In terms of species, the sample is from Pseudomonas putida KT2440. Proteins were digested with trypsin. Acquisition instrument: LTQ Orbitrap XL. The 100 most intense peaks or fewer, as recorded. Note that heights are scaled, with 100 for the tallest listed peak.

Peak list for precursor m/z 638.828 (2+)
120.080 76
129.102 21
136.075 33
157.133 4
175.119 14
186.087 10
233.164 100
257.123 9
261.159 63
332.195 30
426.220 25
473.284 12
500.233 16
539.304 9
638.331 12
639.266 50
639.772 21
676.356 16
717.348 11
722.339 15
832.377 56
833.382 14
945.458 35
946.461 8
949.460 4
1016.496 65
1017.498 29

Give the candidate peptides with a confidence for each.
LFALDEDVQAR
Posterior probability: 0.99

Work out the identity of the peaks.
233.164 a(2), 120.080 imm F, 1016.496 y(9), 261.159 b(2), 832.377 y(7), 945.458 y(8), 332.195 b(3), 1017.498 y(9) isotope, 175.119 y(1), 833.382 y(7) isotope, 473.284 y(4), 717.348 y(6), 946.461 y(8) isotope

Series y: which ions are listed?
y1, y4, y6, y7, y8 and y9.

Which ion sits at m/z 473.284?
Assignment for m/z 473.284: y(4), i.e. the last 4 residues (VQAR), charge 1+.